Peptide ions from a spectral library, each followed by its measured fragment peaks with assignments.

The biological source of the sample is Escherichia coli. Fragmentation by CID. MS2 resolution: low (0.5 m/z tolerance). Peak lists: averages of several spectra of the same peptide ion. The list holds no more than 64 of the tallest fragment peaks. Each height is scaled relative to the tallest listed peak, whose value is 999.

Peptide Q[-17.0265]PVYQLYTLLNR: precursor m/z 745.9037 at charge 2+
272.20	103	?
289.10	376	y2
367.00	75	?
384.20	74	y3-H2O
385.20	83	y3-NH3
397.00	62	?
402.20	674	y3
403.30	129	y3 M+1
471.10	129	b4
488.20	210	?
489.30	68	?
515.30	438	y4
516.30	111	y4 M+1
554.10	124	?
583.50	74	?
584.00	64	?
592.30	249	y9²⁺
599.20	494	b5
600.20	125	b5 M+1
616.30	964	y5
617.40	265	y5 M+1
628.40	70	?
641.90	65	y10²⁺
642.40	85	?
712.20	977	b6
713.30	352	b6 M+1
714.30	92	?
715.20	63	?
727.30	191	?
728.30	309	?
729.20	131	?
736.70	999	precursor-H2O²⁺
737.20	621	?
738.60	76	?
761.40	109	y6-H2O
762.40	137	?
779.30	753	y6
780.40	283	y6 M+1
874.50	167	?
875.20	753	b7
876.20	345	b7 M+1
892.40	486	y7
893.50	235	y7 M+1
958.20	73	b8-H2O
976.10	239	?
977.20	124	?
1003.30	110	?
1004.20	89	?
1020.40	149	y8
1021.40	110	y8 M+1
1071.20	607	?
1072.20	357	?
1089.10	182	?
1090.30	144	?
1106.40	228	?
1107.40	293	?
1108.50	127	?
1165.40	75	y9-H2O
1202.20	544	?
1203.20	379	?
1451.50	221	?
1452.50	154	?
1453.40	147	?
1454.50	119	?
P(correct): 99%

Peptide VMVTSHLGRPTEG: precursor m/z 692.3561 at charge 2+
231.20	52	b2
403.20	142	y4
433.90	103	y8²⁺
477.30	59	y9²⁺
481.50	47	?
527.70	131	y10²⁺
528.40	80	?
539.70	65	?
541.30	42	y5-H2O
546.50	80	?
558.50	78	?
559.30	125	y5
567.50	122	?
568.30	107	?
577.20	362	y11²⁺
581.40	56	?
590.50	90	b11²⁺
599.60	50	?
616.30	999	y6
617.30	239	y6 M+1
618.40	45	?
622.50	46	?
624.20	50	?
624.90	43	?
627.30	65	a6
628.50	66	?
633.20	45	?
634.10	44	?
637.40	106	b6-H2O
638.30	48	?
643.10	170	y12²⁺
645.60	90	?
646.20	85	?
650.80	52	?
652.50	88	?
655.00	366	b12²⁺
656.50	54	?
659.70	176	?
660.90	106	?
662.60	41	?
664.40	53	?
665.50	44	?
669.40	46	?
729.40	558	y7
730.40	208	y7 M+1
732.40	48	?
740.30	81	?
741.60	40	?
750.30	52	b7-H2O
751.30	48	?
768.30	323	b7
769.40	92	b7 M+1
825.50	42	b8
834.50	50	?
866.50	428	y8
867.50	168	y8 M+1
953.50	317	y9
954.50	143	y9 M+1
981.50	408	b9
982.40	185	b9 M+1
1054.50	348	y10
1055.50	145	y10 M+1
1153.50	138	y11
1154.60	88	y11 M+1
P(correct): 99%

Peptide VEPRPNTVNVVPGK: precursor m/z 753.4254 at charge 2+
283.30	43	y3-H2O
301.20	499	y3
302.30	70	?
400.30	45	y4
439.70	18	?
482.30	18	?
495.50	27	?
504.50	51	?
531.50	18	?
540.10	19	?
544.80	22	?
545.60	23	?
554.00	96	b10²⁺
554.60	29	?
603.50	18	?
630.80	49	?
631.60	24	?
639.70	970	y12²⁺
640.60	188	?
641.30	18	?
689.50	22	?
693.40	19	?
705.60	23	?
706.90	26	?
707.50	38	?
708.30	32	?
709.40	24	?
710.40	18	?
715.60	20	?
716.40	27	?
717.40	23	?
721.00	17	?
723.40	18	?
724.30	17	?
725.30	17	?
729.90	22	?
730.80	23	?
732.60	19	?
733.40	98	?
734.40	143	?
735.30	128	?
736.30	111	?
737.30	31	?
742.50	29	?
743.60	20	?
779.60	18	?
878.60	24	?
893.60	31	b8
949.80	17	?
977.70	210	?
978.70	113	?
979.70	30	?
1007.50	32	?
1024.60	17	?
1106.70	88	b10
1107.80	51	b10 M+1
1108.70	18	?
1177.70	49	a11
1178.70	37	?
1188.80	21	b11-NH3
1205.80	999	b11
1206.80	599	b11 M+1
1207.80	190	?
1208.80	31	?
P(correct): 99%

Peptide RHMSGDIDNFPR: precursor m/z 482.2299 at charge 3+
269.10	98	?
272.20	241	y2
294.20	137	b2
342.80	999	b6²⁺
345.60	322	?
385.40	183	?
399.30	241	b7²⁺
411.40	77	?
419.30	373	y3
420.40	70	y3 M+1
425.20	152	b3
427.60	67	?
434.20	152	?
435.00	78	?
443.50	100	?
444.50	119	?
447.90	314	b8-H2O²⁺
456.80	809	b8²⁺
457.70	74	?
459.10	113	?
505.40	371	?
506.30	99	?
509.30	104	?
512.10	69	b4
513.80	301	b9²⁺
514.80	72	?
528.10	86	?
533.20	641	y4
534.30	251	y4 M+1
535.40	72	?
545.40	123	?
550.00	90	?
550.70	140	?
559.50	124	?
560.30	193	?
564.50	91	?
567.80	95	?
569.20	111	b5
573.30	86	?
576.30	91	y10²⁺
578.40	81	b10-H2O²⁺
579.90	77	?
587.40	300	b10²⁺
588.90	714	?
589.80	156	?
595.40	176	?
596.20	72	?
599.10	110	?
601.00	67	?
613.40	82	?
631.30	143	y5-NH3
648.30	809	y5
649.30	235	y5 M+1
654.50	293	?
655.20	79	?
658.90	75	?
684.30	565	b6
685.30	171	b6 M+1
707.60	79	?
757.40	74	?
761.40	134	y6
762.40	67	y6 M+1
797.40	111	b7
839.20	95	?
P(correct): 99%